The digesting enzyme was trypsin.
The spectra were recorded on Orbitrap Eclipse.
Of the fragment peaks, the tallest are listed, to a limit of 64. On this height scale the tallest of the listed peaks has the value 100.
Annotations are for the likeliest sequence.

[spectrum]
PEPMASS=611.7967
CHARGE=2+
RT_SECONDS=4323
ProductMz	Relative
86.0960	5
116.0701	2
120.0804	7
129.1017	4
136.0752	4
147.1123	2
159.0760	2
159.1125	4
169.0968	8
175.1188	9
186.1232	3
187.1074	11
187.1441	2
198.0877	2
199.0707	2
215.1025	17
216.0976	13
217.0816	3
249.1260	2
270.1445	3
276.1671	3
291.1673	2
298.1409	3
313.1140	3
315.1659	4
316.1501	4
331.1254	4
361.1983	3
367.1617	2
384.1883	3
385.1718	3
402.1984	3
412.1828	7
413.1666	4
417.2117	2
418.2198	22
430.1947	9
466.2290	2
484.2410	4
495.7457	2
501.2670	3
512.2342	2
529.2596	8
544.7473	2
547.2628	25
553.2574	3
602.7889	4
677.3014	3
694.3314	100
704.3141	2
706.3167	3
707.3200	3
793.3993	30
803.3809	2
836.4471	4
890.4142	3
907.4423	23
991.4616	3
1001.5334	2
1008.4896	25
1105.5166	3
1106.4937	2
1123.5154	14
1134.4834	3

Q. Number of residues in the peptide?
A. Residue count: 10.

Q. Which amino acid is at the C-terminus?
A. Arginine, symbol R.

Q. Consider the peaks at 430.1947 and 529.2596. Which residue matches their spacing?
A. For a gap of 99.0649, the match is valine (V), with residue mass 99.0684.

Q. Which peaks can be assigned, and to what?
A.
175.1188: y1 +R
361.1983: y2 +W
418.2198: y3 +G
547.2628: y4 +E
694.3314: y5 +F
793.3993: y6 +V
907.4423: y7 +N
1008.4896: y8 +T
1123.5154: y9 +D
215.1025: b2 +VD
316.1501: b3 +T
430.1947: b4 +N
529.2596: b5 +V
677.3014: y5-NH3
890.4142: y7-NH3
991.4616: y8-NH3
495.7457: y8-H2O²⁺
1106.4937: y9-NH3
553.2574: y9-H2O²⁺
298.1409: b3-H2O
412.1828: b4-H2O
413.1666: b4-NH3
512.2342: b5-NH3
187.1074: a2
402.1984: a4
501.2670: a5
602.7889: prec-H2O²⁺
198.0877: internal-TN-H2O
199.0707: internal-DT-H2O
216.0976: internal-TN
217.0816: internal-DT
313.1140: internal-DTN-H2O
315.1659: internal-TNV
331.1254: internal-DTN
120.0804: immonium F

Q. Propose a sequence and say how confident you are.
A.
1) VDTNVFEGWR | 0.99